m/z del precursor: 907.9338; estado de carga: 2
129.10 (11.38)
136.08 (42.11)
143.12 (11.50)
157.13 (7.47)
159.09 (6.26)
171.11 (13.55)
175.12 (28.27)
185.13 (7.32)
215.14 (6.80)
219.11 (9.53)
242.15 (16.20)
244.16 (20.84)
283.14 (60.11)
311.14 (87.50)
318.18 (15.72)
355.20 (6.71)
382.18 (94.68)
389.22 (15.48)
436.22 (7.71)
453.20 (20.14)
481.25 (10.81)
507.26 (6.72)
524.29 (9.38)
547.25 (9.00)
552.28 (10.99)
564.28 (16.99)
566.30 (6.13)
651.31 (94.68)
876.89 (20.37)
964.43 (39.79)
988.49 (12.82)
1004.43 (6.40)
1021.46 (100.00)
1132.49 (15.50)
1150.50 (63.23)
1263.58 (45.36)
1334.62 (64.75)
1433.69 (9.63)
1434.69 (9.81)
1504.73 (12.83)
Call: YFAVAIEGPTDSPYER (99%)
Mods: none
Elemental formula: C83H119N19O27
Calculated mass: 1813.8523 Da
Organism: Phaeodactylum tricornutum
Measured neutral mass: 1813.853 Da
Stretches of unproven order: Y1-F2, P9-D11, P13-E15
Peak identities: 136.08 immonium Y, 143.12 AV-CO internal, 157.13 AI-CO internal, 171.11 AV internal, 175.12 y1, 185.13 AI internal, 219.11 FA internal, 242.15 AVA internal, 283.14 a2, 311.14 b2, 318.18 FAV internal, 382.18 b3, 389.22 FAVA internal, 481.25 b4, 524.29 a5, 547.25 y4-NH3, 552.28 b5, 564.28 y4, 651.31 y5, 964.43 y8, 1004.43 y9-NH3, 1021.46 y9, 1132.49 y10-H2O, 1150.50 y10, 1263.58 y11, 1334.62 y12, 1433.69 y13, 1434.69 y13 13C, 1504.73 y14

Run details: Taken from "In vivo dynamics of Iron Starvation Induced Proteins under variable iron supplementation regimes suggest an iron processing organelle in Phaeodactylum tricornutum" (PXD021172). The sample was sourced from Phaeodactylum tricornutum. The sample: material: cells. Proteolytic enzyme: trypsin. Data acquired on Q Exactive Plus.